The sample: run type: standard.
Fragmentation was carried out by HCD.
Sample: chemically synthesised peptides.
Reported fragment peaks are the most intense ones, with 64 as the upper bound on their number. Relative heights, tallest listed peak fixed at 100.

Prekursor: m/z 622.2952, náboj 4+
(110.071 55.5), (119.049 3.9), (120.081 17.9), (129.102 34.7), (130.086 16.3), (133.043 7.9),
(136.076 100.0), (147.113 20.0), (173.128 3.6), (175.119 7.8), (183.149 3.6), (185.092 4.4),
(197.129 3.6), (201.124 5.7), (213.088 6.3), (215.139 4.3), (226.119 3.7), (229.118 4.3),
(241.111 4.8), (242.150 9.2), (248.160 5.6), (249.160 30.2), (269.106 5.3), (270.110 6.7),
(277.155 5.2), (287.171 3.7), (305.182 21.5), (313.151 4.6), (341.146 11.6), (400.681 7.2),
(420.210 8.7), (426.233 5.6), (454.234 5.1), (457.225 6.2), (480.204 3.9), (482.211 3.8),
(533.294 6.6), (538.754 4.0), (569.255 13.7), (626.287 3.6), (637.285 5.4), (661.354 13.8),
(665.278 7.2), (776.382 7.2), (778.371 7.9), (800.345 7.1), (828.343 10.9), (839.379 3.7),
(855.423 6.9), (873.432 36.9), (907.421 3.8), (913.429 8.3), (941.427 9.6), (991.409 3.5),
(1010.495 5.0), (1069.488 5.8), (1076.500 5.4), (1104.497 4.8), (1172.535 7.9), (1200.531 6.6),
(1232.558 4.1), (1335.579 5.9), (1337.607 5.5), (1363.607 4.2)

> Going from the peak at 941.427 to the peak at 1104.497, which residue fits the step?
The gap is 163.070, which matches tyrosine (Y), residue mass 163.063.

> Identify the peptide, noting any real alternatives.
LYC[Carbamidomethyl]RQGYYLQMHPDGALDGTK (firm, 99%)

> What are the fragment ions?
110.071 imm(H)
129.102 y1-H2O
130.086 y1-NH3
133.043 imm(C(cam))
136.076 imm(Y)
147.113 y1
185.092 int. PD-CO
201.124 int. LD-CO
213.088 int. PD
229.118 int. LD
241.111 int. MH-CO
242.150 int. LQ
248.160 y2
249.160 a2
269.106 int. MH
270.110 int. PDG
277.155 b2
287.171 y3-H2O
305.182 y3
341.146 int. PDGA
420.210 y4
454.234 int. PDGAL
480.204 int. YC[Carbamidomethyl]R
533.294 y5
569.255 int. PDGALD
626.287 y12-H2O²⁺
661.354 y7
776.382 y8
778.371 b6
855.423 y9-H2O
873.432 y9
941.427 b7
1010.495 y10
1076.500 a8
1104.497 b8

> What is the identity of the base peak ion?
Assignment for m/z 136.076: imm(Y), i.e. the immonium ion of tyrosine.

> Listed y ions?
y1, y2, y3, y4, y5, y7, y8, y9 and y10.